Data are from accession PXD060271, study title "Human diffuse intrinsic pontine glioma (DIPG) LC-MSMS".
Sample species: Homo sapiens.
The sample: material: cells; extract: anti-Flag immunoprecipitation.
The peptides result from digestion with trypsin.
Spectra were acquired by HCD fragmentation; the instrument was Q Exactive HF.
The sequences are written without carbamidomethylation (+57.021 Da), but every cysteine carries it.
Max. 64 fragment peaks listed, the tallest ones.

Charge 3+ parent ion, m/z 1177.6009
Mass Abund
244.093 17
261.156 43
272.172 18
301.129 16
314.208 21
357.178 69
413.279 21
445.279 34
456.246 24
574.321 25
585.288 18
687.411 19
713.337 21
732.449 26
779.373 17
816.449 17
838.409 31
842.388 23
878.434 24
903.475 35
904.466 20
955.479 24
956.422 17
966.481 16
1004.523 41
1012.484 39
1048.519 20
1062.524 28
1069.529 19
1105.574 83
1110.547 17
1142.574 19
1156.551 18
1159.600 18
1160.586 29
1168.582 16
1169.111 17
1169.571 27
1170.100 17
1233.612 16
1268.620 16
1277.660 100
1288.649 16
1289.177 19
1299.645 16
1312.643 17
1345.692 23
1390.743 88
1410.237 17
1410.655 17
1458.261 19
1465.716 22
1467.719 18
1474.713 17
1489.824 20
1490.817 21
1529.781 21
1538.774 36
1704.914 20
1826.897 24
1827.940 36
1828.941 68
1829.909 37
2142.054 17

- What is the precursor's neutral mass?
  The calculation (m/z − 1.00728) × 3 returns 3529.781 Da.

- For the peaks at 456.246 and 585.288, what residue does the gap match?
  A residue mass of 129.043, that of glutamate (E), matches the observed gap of 129.042.

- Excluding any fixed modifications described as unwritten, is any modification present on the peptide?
  No, none to report.

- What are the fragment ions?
  261.156 is y(2) +NK, 445.279 is y(4) +AI, 574.321 is y(5) +E, 687.411 is y(6) +L, 816.449 is y(7) +E, 903.475 is y(8) +S, 1004.523 is y(9) +T, 1105.574 is y(10) +T, 1277.660 is y(12) +TA, 1390.743 is y(13) +L, 1489.824 is y(14) +V, 1704.914 is y(17) +GGT, 1288.649 is y(24)++, 357.178 is b(3) +LDQ, 456.246 is b(4) +V, 585.288 is b(5) +E, 713.337 is b(6) +Q, 842.388 is b(7) +E, 955.479 is b(8) +L, 1069.529 is b(9) +N, 1467.719 is b(12) +ELR, 1826.897 is b(15) +ETE, 1159.600 is y(11)-NH3, 1529.781 is y(28)-NH3++, 1012.484 is b(18)-H2O++, 1062.524 is b(19)-NH3++, 1169.571 is b(21)-NH3++, 244.093 is internal DQ, 314.208 is internal TVL, 1490.817 is y(14) iso1

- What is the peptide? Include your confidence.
  LDQVEQELNELRETEGGTVLTATTSELEAINK (99%)

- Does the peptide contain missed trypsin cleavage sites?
  1, C-terminal to R12.

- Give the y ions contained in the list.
  y2, y4, y5, y6, y7, y8, y9, y10, y12, y13, y14, y17 and y24.